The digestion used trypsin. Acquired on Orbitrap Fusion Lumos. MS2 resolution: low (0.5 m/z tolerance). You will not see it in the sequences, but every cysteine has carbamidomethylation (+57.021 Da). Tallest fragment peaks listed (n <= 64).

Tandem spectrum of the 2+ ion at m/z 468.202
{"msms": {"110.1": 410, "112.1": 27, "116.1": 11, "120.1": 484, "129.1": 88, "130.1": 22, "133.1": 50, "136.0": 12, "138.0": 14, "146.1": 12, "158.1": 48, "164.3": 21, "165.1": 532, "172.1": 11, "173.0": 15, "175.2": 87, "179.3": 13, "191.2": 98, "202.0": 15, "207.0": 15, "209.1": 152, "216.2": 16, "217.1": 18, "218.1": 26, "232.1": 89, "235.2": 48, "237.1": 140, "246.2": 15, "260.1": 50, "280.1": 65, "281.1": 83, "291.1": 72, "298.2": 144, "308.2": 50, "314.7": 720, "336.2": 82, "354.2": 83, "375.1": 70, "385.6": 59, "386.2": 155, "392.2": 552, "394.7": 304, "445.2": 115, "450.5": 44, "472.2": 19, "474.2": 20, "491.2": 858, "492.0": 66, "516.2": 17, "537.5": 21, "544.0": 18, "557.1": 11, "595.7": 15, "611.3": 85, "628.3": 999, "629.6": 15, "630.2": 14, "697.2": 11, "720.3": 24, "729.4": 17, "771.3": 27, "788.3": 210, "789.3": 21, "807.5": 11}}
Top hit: FCHVCGR
How sure: firm, 99%
Modified residues: only the fixed ones | Matched intensity: 64% | Backbone bonds with an ion: 6 of 6 | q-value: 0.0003
Explained peaks:
mz,ion
110.1,immonium H
158.1,y1-NH3
175.2,y1
232.1,y2
280.1,a2
291.1,b2-NH3
308.2,b2
314.7,y5++
375.1,y3-NH3
392.2,y3
394.7,y6++
445.2,b3
491.2,y4
492.0,y4 13C
611.3,y5-NH3
628.3,y5
771.3,y6-NH3
788.3,y6
789.3,y6 13C